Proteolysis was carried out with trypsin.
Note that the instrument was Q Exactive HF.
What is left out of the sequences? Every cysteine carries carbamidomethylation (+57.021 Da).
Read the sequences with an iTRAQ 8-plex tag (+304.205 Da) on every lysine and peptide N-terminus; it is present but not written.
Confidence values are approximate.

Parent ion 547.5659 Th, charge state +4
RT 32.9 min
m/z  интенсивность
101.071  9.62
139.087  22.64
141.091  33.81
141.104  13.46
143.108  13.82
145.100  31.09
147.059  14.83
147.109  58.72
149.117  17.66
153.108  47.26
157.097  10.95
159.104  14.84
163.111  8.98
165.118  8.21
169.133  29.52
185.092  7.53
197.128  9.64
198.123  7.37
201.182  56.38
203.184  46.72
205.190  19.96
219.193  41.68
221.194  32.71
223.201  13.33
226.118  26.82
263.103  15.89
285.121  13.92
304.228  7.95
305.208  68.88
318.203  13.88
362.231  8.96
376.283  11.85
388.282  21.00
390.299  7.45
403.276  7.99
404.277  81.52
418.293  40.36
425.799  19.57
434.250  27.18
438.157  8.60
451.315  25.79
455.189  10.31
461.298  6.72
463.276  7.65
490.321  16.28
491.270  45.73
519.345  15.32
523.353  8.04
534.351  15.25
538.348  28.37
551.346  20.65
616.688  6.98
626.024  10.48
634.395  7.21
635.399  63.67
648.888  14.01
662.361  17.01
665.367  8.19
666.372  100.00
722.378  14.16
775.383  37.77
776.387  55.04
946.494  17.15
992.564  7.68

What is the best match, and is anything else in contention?
- VFDPQNDKPSK: 99%

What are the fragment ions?
666.37: b3+; 404.28: b1+; 305.21: tag ion; 635.40: y3+; 538.35: y2+; 451.32: y1+; 551.35: b2+; 534.35: y4++; 648.89: y6++; 318.20: y3++; 376.28: a1+; 455.19: int(DPQN); 101.07: imm. Q; 523.35: a2+

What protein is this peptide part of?
GPN-loop GTPase 3 (A0A8C2Y1H3), residues 410 to 420 (other genes whose proteins hold it: 4).

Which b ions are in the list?
b1, b2 and b3.

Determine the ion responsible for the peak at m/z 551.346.
m/z: 551.346 | Ion: b2+ | Description: the first 2 residues (VF), charge 1+

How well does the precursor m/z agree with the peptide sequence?
The calculated m/z is 547.5689, so the error is -5.4 ppm.